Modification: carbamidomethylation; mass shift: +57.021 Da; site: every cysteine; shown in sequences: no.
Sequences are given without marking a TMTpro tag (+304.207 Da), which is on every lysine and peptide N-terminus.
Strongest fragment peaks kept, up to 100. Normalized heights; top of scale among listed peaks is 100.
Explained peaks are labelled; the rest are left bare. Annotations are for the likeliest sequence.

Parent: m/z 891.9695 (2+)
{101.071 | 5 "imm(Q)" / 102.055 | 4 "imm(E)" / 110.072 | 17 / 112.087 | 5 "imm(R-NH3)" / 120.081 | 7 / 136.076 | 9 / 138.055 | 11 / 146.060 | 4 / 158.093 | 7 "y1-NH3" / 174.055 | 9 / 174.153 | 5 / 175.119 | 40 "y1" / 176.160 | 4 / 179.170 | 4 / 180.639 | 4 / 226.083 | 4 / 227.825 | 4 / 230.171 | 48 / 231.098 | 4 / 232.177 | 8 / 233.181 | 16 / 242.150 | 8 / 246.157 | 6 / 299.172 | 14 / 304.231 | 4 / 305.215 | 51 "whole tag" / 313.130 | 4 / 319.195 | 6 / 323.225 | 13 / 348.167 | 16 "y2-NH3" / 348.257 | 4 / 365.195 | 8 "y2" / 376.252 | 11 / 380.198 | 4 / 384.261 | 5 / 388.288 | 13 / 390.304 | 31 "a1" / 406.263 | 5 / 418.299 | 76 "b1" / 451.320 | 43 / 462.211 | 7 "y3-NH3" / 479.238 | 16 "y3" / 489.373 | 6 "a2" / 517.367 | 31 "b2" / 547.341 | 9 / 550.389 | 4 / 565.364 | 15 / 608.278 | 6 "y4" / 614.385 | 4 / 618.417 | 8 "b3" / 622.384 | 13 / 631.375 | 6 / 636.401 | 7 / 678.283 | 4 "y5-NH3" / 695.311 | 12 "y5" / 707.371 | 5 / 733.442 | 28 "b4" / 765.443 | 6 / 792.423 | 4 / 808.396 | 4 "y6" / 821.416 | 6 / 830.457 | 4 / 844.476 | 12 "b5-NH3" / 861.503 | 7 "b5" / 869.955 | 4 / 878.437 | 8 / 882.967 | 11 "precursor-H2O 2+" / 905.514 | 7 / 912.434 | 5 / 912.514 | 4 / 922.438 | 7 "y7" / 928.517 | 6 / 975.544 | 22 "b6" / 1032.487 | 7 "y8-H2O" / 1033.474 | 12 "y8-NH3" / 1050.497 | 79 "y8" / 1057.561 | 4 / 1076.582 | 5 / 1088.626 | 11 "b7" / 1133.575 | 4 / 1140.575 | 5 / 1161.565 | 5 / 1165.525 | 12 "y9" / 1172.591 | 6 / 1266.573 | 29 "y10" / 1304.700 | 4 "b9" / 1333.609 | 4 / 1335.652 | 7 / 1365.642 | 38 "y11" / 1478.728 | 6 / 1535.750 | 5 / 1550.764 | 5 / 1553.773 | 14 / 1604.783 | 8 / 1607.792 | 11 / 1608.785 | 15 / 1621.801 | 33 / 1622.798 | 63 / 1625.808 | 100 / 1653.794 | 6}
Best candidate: LVTDQNISENW(kyn)R
Estimated confidence: highly likely, 90%
Modified residues: oxidation to kynurenine on W11
Matched intensity: 46%
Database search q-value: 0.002
Protein match: Low molecular weight phosphotyrosine protein phosphatase (ACP1, P24666)
Taxon: Homo sapiens
Observed mass: 1781.924 Da
Order taken from the database: none

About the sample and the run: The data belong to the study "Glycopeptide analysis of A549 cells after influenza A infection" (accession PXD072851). Sample details: organism: Homo sapiens; influenza A virus; strain: A549; material: cells; fraction: F13. The peptides result from digestion with trypsin. Fragmentation was done with HCD.